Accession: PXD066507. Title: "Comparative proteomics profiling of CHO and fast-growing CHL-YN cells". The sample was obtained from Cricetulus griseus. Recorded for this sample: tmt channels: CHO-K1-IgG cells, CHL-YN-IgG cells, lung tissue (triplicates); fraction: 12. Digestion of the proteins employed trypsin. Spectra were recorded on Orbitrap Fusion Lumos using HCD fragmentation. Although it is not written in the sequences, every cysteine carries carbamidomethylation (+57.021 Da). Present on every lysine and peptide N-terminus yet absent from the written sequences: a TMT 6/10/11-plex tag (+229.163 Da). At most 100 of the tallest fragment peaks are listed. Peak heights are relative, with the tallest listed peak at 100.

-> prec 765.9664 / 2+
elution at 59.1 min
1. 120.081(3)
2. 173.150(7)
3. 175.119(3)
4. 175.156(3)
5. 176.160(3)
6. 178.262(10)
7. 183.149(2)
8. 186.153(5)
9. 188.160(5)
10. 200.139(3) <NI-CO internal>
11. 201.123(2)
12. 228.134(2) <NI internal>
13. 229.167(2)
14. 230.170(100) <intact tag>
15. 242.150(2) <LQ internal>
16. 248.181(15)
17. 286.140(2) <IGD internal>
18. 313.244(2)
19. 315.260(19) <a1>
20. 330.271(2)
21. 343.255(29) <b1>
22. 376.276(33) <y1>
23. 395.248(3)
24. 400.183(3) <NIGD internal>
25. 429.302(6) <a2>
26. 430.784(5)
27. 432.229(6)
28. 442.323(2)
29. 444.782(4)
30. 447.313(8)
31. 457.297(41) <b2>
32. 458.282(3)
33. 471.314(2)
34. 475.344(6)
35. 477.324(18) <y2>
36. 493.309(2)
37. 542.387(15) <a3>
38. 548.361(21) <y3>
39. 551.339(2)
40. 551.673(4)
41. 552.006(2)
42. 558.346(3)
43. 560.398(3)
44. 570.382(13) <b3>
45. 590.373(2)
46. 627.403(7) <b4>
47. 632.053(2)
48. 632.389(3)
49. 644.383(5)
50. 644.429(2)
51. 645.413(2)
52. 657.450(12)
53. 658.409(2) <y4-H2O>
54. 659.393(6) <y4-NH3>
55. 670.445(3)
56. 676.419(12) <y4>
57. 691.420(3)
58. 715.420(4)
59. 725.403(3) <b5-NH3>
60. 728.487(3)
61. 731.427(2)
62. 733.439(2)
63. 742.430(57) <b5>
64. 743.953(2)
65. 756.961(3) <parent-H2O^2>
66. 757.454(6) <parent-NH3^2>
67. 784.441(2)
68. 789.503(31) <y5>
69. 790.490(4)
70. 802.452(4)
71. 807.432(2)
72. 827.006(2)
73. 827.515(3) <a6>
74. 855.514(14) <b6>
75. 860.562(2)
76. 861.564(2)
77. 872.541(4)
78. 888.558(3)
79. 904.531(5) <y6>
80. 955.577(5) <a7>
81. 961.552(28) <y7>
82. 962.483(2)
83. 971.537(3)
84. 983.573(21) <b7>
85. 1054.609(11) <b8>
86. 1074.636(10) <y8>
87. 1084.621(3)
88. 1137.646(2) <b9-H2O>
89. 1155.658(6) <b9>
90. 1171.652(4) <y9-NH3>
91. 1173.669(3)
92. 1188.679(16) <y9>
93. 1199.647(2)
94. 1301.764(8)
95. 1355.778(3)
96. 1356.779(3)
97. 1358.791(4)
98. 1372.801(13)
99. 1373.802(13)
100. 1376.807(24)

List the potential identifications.
LNIGDLQATK
Chance of being right: 0.99
Competing matches: none close